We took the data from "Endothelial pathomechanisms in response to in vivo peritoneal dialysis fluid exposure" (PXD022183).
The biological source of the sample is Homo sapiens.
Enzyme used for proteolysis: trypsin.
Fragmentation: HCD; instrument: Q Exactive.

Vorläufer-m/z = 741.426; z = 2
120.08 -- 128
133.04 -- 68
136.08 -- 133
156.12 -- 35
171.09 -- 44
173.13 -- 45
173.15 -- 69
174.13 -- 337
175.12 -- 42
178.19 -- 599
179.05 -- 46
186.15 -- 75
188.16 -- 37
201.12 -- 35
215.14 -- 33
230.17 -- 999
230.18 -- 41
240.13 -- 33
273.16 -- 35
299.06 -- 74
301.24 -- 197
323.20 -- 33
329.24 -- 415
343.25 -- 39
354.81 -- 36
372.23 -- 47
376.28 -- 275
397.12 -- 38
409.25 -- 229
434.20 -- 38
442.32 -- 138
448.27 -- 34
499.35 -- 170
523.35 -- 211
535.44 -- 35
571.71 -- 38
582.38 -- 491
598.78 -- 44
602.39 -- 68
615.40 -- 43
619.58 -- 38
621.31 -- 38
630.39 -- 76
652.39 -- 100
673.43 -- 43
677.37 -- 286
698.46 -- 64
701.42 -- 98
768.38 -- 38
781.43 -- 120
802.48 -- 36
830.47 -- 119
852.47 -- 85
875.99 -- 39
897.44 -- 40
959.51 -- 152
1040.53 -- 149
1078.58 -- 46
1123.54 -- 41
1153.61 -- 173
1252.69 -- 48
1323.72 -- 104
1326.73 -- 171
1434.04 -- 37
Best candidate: [TMT6plex]-VLGMAEEFK[TMT6plex]
Match probability: 0.99
Monoisotopic mass: 1480.8365 Da; Explained intensity: 49%; Backbone bonds with an ion: 8 of 8; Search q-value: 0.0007; Protein match: Hydroxysteroid dehydrogenase-like protein 2 (HSDL2, Q6YN16); Location: 179-187; Organism: Homo sapiens; Neutral mass: 1480.837 Da; Termini: one end was not made by the enzyme; Order not shown by the fragments: none
Peak identities: Imm-F at 120.08, tag ion at 230.17, a_1 at 301.24, b_1 at 329.24, y_1 at 376.28, b_2 at 442.32, b_3 at 499.35, y_2 at 523.35, a_4 at 602.39, b_4 at 630.39, y_3 at 652.39, a_5 at 673.43, b_5 at 701.42, y_4 at 781.43, a_6 at 802.48, b_6 at 830.47, y_5 at 852.47, b_7 at 959.51, y_7 at 1040.53, y_8 at 1153.61